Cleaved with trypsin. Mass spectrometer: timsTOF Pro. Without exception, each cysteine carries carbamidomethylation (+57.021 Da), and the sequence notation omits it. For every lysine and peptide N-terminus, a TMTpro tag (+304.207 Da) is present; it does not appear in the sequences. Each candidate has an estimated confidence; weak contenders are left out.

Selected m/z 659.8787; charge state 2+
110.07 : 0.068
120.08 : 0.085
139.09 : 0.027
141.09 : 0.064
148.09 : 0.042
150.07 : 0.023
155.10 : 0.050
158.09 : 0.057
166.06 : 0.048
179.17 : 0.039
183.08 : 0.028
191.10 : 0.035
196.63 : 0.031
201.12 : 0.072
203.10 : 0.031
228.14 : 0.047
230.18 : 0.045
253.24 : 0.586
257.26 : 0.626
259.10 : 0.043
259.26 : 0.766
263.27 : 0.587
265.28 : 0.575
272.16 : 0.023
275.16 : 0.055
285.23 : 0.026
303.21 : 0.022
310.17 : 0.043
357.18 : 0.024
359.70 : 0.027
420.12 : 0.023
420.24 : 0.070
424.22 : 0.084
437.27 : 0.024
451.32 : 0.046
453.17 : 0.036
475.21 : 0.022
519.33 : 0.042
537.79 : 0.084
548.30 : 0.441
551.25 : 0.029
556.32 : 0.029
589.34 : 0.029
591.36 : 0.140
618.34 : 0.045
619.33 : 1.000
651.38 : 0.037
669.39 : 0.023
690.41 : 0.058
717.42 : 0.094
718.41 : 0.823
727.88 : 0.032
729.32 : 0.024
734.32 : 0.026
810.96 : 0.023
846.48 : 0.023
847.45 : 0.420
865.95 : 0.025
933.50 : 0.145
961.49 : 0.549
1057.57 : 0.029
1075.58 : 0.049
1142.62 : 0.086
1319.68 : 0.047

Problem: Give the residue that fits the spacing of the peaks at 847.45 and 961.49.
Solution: The separation is 114.04, consistent with asparagine (N) at residue mass 114.04.

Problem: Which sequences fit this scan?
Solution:
1. DQAVENILL	0.95

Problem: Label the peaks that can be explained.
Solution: 420.24 b1 | 548.30 b2 | 619.33 b3 | 718.41 b4 | 847.45 b5 | 961.49 b6 | 690.41 a4 | 933.50 a6

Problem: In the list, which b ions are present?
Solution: b1, b2, b3, b4, b5 and b6.